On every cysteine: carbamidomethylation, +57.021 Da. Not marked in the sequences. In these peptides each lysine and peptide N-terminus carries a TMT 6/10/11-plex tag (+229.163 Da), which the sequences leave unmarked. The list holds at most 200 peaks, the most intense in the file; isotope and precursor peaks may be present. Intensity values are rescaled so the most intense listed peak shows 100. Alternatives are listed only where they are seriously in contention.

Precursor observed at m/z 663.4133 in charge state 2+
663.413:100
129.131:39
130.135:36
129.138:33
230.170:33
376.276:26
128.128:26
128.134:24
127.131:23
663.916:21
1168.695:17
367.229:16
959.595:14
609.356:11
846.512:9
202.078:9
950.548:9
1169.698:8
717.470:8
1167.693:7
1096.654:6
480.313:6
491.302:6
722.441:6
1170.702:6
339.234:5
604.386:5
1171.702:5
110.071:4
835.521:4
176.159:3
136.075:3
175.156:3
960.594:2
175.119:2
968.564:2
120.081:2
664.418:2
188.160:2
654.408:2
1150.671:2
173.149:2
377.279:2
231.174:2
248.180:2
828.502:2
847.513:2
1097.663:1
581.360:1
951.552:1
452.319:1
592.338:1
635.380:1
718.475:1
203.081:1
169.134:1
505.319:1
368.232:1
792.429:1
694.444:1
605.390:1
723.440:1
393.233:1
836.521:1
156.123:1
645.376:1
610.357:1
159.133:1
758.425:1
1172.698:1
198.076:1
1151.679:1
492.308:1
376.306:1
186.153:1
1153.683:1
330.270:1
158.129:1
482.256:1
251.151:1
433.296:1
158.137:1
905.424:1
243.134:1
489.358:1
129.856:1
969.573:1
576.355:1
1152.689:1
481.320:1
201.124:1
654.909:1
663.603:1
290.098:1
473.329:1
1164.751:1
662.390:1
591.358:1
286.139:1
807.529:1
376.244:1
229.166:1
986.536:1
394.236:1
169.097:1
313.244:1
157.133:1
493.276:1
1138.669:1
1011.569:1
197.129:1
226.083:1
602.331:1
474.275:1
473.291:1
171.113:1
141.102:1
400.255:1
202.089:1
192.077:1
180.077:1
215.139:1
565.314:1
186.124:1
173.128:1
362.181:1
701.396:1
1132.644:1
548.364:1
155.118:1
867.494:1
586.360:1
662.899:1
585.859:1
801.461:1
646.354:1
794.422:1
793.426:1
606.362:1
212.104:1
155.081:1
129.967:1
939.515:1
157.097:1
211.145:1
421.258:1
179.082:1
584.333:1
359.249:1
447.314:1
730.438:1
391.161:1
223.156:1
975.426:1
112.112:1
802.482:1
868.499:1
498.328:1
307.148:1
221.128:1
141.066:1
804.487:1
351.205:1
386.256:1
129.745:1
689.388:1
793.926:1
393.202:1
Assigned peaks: Imm-H at 110.07, reporter at 127.13, reporter at 128.13, reporter at 128.13, reporter at 129.13, reporter at 129.14, reporter at 130.14, int(LE-CO) at 215.14, whole tag at 230.17, whole tag M+1 at 231.17, int(LE) at 243.13, a(1) at 339.23, y(1)-NH3 at 359.25, b(1) at 367.23, b(1) M+1 at 368.23, y(1) at 376.28, y(1) M+1 at 377.28, a(2) at 452.32, y(2)-H2O at 473.29, y(2)-NH3 at 474.28, b(2) at 480.31, b(2) M+1 at 481.32, y(2) at 491.30, y(2) M+1 at 492.31, a(3) at 581.36, y(3) at 604.39, y(3) M+1 at 605.39, b(3) at 609.36, b(3) M+1 at 610.36, prec-H2O 2+ at 654.41, prec-H2O 2+ M+1 at 654.91, prec 2+ at 663.41, prec 2+ M+1 at 663.92, prec 2+ M+2 at 664.42, a(4) at 694.44, y(4) at 717.47, y(4) M+1 at 718.48, b(4) at 722.44, b(4) M+1 at 723.44, a(5) at 807.53, y(5)-H2O at 828.50, b(5) at 835.52, b(5) M+1 at 836.52, y(5) at 846.51, y(5) M+1 at 847.51, b(6) at 950.55, b(6) M+1 at 951.55, y(6) at 959.60, y(6) M+1 at 960.59
Best candidate: HLELLDK
Estimated confidence: 99%
Close rivals: n/a
Modified residues: only the fixed ones; Chemical formula: C55[13C]8H106N12[15N]2O16; Error: +0.0 ppm; Explained intensity: 78%; Backbone bonds with an ion: 6 of 6

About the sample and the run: The sample derives from Chryseobacterium sp. P567. Conditions of this sample: strain: WX1; material: cells; time: 24 h; medium: doxycycline degradation medium. The digestion used trypsin. The fragmentation method was HCD, and the measurements were made on Orbitrap Exploris 480.